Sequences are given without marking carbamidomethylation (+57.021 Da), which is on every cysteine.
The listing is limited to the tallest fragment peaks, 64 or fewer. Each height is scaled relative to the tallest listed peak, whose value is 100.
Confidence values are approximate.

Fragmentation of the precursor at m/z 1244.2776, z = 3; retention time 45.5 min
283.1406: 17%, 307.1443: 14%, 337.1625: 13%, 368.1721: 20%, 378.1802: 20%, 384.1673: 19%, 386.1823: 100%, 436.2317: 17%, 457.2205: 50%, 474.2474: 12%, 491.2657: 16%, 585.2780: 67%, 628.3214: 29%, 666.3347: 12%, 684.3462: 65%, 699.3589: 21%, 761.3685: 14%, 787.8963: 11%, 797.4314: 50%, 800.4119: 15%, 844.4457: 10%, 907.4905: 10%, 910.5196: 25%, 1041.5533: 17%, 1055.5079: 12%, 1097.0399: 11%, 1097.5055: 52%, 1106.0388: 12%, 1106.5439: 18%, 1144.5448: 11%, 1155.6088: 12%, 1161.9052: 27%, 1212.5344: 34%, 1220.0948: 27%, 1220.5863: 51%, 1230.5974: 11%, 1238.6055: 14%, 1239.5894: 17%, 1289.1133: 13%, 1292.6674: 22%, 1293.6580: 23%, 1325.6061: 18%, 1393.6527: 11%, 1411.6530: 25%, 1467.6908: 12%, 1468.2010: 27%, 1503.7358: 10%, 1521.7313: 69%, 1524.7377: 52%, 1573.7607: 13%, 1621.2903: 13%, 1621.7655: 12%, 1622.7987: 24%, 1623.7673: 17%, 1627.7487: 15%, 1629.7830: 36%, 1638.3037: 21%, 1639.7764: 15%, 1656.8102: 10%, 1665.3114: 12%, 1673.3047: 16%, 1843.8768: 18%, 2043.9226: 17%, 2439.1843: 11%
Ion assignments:
m/z 307.1443: y2
m/z 378.1802: y3
m/z 491.2657: y4
m/z 628.3214: y5
m/z 699.3589: y6
m/z 800.4119: y7
m/z 1097.5055: y9
m/z 1212.5344: y10
m/z 1325.6061: y11
m/z 1521.7313: y13
m/z 761.3685: y13²⁺
m/z 1622.7987: y14
m/z 2043.9226: y18
m/z 2439.1843: y22
m/z 1220.0948: y22²⁺
m/z 1467.6908: y26²⁺
m/z 1573.7607: y28²⁺
m/z 1673.3047: y30²⁺
m/z 386.1823: b3
m/z 457.2205: b4
m/z 585.2780: b5
m/z 684.3462: b6
m/z 797.4314: b7
m/z 910.5196: b8
m/z 1041.5533: b9
m/z 1155.6088: b10
m/z 1292.6674: b11
m/z 787.8963: b14²⁺
m/z 844.4457: b15²⁺
m/z 474.2474: y4-NH3
m/z 1503.7358: y13-H2O
m/z 368.1721: b3-H2O
m/z 666.3347: b6-H2O
m/z 1097.0399: b20-NH3²⁺
m/z 1238.6055: parent-NH3³⁺
m/z 283.1406: internal PGQ
m/z 337.1625: internal HAQ
m/z 436.2317: internal HAQV
m/z 1220.5863: y22²⁺ iso1
m/z 1468.2010: y26²⁺ iso1
Rank 1: TFHAQVIIMNHPGQISNGYTPVLDCHTAHIACK 0.99
Modified residues: only the fixed ones
Chemical formula: C163H252N48O47S3
Error: +3.8 ppm
Explained intensity: 71%
Bonds covered: 22 of 32
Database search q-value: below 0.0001
Precursor neutral mass: 3729.811 Da
Stretches of unproven order: T1-H3, P12-Q14, S16-Y19, P21-V22, C25-H26, C32-K33

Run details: The protease used was trypsin. The method of fragmentation was HCD.